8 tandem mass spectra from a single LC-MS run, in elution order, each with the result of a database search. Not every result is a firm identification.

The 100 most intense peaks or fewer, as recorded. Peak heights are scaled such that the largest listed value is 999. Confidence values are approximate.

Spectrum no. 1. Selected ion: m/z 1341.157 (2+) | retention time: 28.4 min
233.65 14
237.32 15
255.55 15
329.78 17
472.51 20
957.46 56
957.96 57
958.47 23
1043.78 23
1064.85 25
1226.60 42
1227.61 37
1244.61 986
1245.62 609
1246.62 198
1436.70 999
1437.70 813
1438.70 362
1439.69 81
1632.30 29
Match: no peptide assigned

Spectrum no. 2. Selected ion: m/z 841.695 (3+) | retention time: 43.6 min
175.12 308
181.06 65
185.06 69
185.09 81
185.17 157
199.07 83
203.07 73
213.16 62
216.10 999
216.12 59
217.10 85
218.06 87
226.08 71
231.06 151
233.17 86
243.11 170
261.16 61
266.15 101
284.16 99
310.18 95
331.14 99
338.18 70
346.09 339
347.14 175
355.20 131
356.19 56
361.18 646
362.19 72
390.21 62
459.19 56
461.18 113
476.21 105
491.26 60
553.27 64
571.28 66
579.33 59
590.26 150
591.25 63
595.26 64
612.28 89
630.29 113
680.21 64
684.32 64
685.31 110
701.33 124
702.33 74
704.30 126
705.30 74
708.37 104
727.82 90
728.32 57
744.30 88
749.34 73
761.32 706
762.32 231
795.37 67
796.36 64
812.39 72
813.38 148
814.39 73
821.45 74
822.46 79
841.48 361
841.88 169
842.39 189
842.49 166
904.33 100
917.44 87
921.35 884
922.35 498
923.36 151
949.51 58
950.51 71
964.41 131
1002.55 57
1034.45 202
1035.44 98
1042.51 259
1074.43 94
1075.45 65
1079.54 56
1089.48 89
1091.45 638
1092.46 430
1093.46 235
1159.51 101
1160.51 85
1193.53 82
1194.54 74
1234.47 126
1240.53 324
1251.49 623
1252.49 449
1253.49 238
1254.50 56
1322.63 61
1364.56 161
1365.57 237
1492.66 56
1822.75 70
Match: TNMPSVASQN(+0.98)QLC(+57.02)GLC(+57.02)GNNDGER
Confidence: 0.50
Other contenders: TNMPSVASQ(+0.98)NQLC(+57.02)GLC(+57.02)GNNDGER 0.25; TNMPSVASQNQ(+0.98)LC(+57.02)GLC(+57.02)GNNDGER 0.20
Ions assigned for the leading candidate: 175.12 -> y1, 185.09 -> int PS, 199.07 -> b2-NH3, 216.10 -> b2, 217.10 -> b2 iso1, 218.06 -> int C(+57.02)G, 266.15 -> int PSV-H2O, 284.16 -> int PSV, 331.14 -> int LC(+57.02)G, 347.14 -> b3, 355.20 -> int PSVA, 361.18 -> y3, 362.19 -> y3 iso1, 459.19 -> y4-NH3, 461.18 -> y8²⁺, 476.21 -> y4, 590.26 -> y5, 612.28 -> b6-H2O, 630.29 -> b6, 701.33 -> b7, 702.33 -> b7 iso1, 704.30 -> y6, 705.30 -> y6 iso1, 744.30 -> y7-NH3, 761.32 -> y7, 762.32 -> y7 iso1, 904.33 -> y8-NH3, 921.35 -> y8, 922.35 -> y8 iso1, 923.36 -> y8 iso2, 1034.45 -> y9, 1074.43 -> y10-NH3, 1091.45 -> y10, 1092.46 -> y10 iso1, 1093.46 -> y10 iso2, 1159.51 -> b11, 1160.51 -> b11 iso1, 1234.47 -> y11-NH3, 1251.49 -> y11, 1252.49 -> y11 iso1, 1253.49 -> y11 iso2, 1254.50 -> y11 iso3, 1364.56 -> y12, 1365.57 -> y12 iso1, 1822.75 -> y16

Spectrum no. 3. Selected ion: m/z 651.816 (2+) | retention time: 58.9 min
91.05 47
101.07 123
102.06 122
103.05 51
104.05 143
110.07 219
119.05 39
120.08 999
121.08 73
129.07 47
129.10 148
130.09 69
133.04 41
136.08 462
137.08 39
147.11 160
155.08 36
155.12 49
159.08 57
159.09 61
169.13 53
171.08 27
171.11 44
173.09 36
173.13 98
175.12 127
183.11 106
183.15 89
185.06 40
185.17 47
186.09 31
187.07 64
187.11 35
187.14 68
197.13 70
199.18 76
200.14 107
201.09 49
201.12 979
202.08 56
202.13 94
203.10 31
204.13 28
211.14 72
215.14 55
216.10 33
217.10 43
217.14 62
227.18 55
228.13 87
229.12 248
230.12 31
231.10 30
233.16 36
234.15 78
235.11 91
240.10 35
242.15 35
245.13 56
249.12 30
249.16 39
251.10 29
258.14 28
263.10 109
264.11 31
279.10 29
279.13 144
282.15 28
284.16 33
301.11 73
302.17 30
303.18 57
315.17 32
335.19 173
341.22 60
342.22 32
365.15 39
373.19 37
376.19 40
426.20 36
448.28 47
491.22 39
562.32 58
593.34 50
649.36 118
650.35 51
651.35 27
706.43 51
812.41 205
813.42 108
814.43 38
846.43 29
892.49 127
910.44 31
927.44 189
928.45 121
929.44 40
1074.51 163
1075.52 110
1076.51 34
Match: N(+0.98)LFDYSNLTSK
Confidence: 0.98
Other contenders: none
Cleavages seen: 9 of 10 | Residues the ladder does not order: N1-L2
Ions assigned: 120.08 -> imm. F, 121.08 -> imm. F iso1, 129.10 -> y1-H2O, 130.09 -> y1-NH3, 136.08 -> imm. Y, 137.08 -> imm. Y iso1, 147.11 -> y1, 187.14 -> int LT-CO, 197.13 -> int LT-H2O, 200.14 -> int NL-CO, 201.12 -> a2, 202.08 -> int SN, 202.13 -> a2 iso1, 215.14 -> int LT, 228.13 -> int NL, 229.12 -> b2, 230.12 -> b2 iso1, 234.15 -> y2, 235.11 -> int FD-CO, 251.10 -> int YS, 263.10 -> int FD, 264.11 -> int FD iso1, 284.16 -> int LTS-H2O, 302.17 -> int LTS, 315.17 -> int SNL, 335.19 -> y3, 365.15 -> int YSN, 376.19 -> b3, 448.28 -> y4, 491.22 -> b4, 562.32 -> y5, 649.36 -> y6, 812.41 -> y7, 813.42 -> y7 iso1, 927.44 -> y8, 928.45 -> y8 iso1, 1074.51 -> y9, 1075.52 -> y9 iso1, 1076.51 -> y9 iso2

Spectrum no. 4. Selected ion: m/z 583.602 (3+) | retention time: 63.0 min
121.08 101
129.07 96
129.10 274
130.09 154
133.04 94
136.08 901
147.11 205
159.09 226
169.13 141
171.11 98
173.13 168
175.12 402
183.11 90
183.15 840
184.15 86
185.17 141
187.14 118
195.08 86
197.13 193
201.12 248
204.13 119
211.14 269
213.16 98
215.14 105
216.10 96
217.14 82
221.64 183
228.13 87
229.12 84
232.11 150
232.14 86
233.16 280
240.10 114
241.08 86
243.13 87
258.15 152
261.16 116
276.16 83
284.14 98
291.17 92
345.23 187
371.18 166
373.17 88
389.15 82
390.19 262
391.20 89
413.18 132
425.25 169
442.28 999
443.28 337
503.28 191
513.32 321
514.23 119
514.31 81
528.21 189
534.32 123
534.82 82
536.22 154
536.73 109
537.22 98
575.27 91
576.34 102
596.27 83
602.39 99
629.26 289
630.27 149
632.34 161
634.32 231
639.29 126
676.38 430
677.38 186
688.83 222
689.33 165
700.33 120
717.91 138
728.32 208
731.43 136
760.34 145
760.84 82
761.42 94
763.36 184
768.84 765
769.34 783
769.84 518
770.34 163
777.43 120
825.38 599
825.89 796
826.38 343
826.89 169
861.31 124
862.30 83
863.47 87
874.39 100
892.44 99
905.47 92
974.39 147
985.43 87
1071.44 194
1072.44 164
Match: TPWEDVEQEMINEK isolated at M+1
Confidence: 0.99
Other contenders: none
Cleavages seen: 9 of 13 | Residues the ladder does not order: T1-E4, E7-Q8
Ions assigned: 129.10 -> y1-H2O, 130.09 -> y1-NH3, 147.11 -> y1, 159.09 -> imm. W, 171.11 -> a2, 258.15 -> y2-H2O, 276.16 -> y2, 373.17 -> y3-NH3, 390.19 -> y3, 391.20 -> y3 iso1, 503.28 -> y4, 514.23 -> b4, 629.26 -> b5, 634.32 -> y5, 700.33 -> a6, 728.32 -> b6, 763.36 -> y6, 874.39 -> y7-NH3, 985.43 -> b8

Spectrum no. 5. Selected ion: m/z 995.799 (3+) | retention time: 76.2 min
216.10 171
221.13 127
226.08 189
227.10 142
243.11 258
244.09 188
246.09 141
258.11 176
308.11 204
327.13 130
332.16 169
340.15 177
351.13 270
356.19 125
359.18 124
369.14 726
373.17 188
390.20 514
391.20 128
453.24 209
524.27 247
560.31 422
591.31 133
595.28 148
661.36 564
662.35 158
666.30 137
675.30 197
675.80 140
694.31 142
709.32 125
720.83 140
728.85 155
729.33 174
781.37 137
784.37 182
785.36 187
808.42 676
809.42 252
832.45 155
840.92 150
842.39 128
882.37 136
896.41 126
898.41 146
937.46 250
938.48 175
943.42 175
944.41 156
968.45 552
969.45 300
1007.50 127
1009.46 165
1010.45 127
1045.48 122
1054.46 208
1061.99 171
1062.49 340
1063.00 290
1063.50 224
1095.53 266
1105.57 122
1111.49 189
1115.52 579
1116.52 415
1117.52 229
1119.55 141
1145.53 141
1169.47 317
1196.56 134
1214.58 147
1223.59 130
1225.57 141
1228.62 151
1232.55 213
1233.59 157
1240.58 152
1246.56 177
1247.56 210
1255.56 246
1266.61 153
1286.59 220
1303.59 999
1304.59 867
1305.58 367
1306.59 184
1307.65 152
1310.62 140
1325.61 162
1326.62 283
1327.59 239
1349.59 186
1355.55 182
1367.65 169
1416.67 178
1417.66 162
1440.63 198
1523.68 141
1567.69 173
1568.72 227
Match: AEGSTLNWDHITNQIGMFC(+57.02)FTGINEK isolated at M+2
Confidence: 0.90
Other contenders: AEGSTLNWDHITN(+0.98)QIGMFC(+57.02)FTGINEK isolated at M+1 0.05
Cleavages seen: 12 of 25 | Residues the ladder does not order: A1-G3, S4-H10, I11-T12, N13-Q14, G22-I23, N24-K26
Ions assigned for the leading candidate: 258.11 -> b3, 327.13 -> b4-H2O, 356.19 -> int NQI, 373.17 -> y3-NH3, 390.20 -> y3, 391.20 -> y3 iso1, 560.31 -> y5, 661.36 -> y6, 662.35 -> y6 iso1, 784.37 -> b14²⁺, 808.42 -> y7, 809.42 -> y7 iso1, 840.92 -> b15²⁺, 968.45 -> y8, 969.45 -> y8 iso1, 1111.49 -> b10, 1115.52 -> y9, 1116.52 -> y9 iso1, 1117.52 -> y9 iso2, 1232.55 -> b22-NH3²⁺, 1246.56 -> y10, 1247.56 -> y10 iso1, 1303.59 -> y11, 1304.59 -> y11 iso1, 1305.58 -> y11 iso2, 1306.59 -> y11 iso3, 1325.61 -> b12, 1326.62 -> b12 iso1, 1416.67 -> y12, 1417.66 -> y12 iso1, 1567.69 -> b14

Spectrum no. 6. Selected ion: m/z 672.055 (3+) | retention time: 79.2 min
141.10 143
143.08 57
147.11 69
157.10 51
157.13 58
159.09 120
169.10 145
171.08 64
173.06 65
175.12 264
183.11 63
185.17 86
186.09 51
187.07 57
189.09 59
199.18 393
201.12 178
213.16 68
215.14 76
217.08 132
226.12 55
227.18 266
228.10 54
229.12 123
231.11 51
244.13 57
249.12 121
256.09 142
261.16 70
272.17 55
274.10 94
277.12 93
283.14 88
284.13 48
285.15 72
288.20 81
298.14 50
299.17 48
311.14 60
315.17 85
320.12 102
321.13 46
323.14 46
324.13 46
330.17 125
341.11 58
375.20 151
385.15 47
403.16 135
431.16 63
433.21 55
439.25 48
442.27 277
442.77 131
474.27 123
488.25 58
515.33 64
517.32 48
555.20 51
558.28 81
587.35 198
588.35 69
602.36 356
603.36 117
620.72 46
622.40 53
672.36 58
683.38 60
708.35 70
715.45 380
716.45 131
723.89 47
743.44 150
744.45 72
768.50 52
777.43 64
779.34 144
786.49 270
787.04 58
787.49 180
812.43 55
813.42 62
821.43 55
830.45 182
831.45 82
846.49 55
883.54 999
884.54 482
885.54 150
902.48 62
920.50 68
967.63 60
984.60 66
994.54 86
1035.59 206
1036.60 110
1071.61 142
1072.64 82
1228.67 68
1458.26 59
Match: LIVGQN(+0.98)GFLSTPALSNLIR
Confidence: 0.90
Other contenders: LIVGQ(+0.98)NGFLSTPALSNLIR 0.05
Cleavages seen: 11 of 18 | Residues the ladder does not order: V3-G7, S10-T11, N16-L17
Ions assigned for the leading candidate: 175.12 -> y1, 199.18 -> a2, 227.18 -> b2, 285.15 -> int VGQ, 288.20 -> y2, 315.17 -> int LSN, 320.12 -> int N(+0.98)GF, 321.13 -> int N(+0.98)GF iso1, 433.21 -> int N(+0.98)GFL, 442.27 -> y8²⁺, 442.77 -> y8²⁺ iso1, 515.33 -> y4, 602.36 -> y5, 603.36 -> y5 iso1, 683.38 -> b7, 715.45 -> y6, 716.45 -> y6 iso1, 786.49 -> y7, 787.49 -> y7 iso1, 812.43 -> b8-H2O, 813.42 -> b8-NH3, 830.45 -> b8, 883.54 -> y8, 884.54 -> y8 iso1, 885.54 -> y8 iso2, 1071.61 -> y10, 1228.67 -> b12

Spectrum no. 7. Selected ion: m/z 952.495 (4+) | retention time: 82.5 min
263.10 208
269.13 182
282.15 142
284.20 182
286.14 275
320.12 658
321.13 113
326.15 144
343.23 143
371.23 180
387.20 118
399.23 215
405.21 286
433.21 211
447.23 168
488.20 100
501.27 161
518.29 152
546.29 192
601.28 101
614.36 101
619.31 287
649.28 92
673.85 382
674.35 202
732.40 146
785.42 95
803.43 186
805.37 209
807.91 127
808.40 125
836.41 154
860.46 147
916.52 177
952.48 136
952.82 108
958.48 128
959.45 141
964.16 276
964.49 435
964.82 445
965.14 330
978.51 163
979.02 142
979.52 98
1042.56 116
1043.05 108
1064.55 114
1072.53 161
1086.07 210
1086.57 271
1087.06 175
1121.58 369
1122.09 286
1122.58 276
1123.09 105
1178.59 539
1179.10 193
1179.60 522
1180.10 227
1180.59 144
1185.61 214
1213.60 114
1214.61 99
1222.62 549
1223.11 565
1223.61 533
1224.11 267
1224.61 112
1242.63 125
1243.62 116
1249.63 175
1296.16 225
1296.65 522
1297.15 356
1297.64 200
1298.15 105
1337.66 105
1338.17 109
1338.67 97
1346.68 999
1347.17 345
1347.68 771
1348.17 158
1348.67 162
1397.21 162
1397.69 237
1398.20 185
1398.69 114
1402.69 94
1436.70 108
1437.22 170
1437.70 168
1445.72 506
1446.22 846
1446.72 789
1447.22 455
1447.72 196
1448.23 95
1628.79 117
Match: no peptide assigned

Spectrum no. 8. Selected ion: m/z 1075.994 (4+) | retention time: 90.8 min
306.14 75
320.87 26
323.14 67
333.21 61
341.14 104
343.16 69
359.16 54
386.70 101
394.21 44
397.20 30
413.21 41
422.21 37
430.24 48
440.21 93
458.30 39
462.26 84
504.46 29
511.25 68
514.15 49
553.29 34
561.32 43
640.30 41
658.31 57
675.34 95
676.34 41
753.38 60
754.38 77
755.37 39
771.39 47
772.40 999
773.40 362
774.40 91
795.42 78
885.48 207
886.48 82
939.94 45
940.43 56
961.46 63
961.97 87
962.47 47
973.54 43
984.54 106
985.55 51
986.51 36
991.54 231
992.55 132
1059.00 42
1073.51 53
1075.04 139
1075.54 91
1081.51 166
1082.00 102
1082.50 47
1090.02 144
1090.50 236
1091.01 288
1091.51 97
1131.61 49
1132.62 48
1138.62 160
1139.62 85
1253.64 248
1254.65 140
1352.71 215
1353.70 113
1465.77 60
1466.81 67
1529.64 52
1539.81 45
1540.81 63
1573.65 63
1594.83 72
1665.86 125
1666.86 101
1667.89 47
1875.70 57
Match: AAYYSNGNVEIASN(+0.98)WLMEHMDDSDINDLFVIPSGTPSAR
Confidence: 0.20
Other contenders: AAYYSNGNVEIASNWLMEHMDDSDIN(+0.98)DLFVIPSGTPSAR 0.15; AAYYSN(+0.98)GNVEIASNWLMEHMDDSDINDLFVIPSGTPSAR 0.15
Ions assigned for the leading candidate: 306.14 -> b3, 343.16 -> int NVE, 386.70 -> y8²⁺, 413.21 -> y4-NH3, 430.24 -> y4, 440.21 -> int PSGTP, 658.31 -> y7-NH3, 675.34 -> y7, 754.38 -> y8-H2O, 755.37 -> y8-NH3, 772.40 -> y8, 773.40 -> y8 iso1, 774.40 -> y8 iso2, 885.48 -> y9, 886.48 -> y9 iso1, 940.43 -> b9, 984.54 -> y10, 1131.61 -> y11, 1132.62 -> y11 iso1

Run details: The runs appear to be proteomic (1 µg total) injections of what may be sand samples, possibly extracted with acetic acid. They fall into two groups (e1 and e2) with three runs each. The proteins had been digested by trypsin. Fragmentation was done with HCD.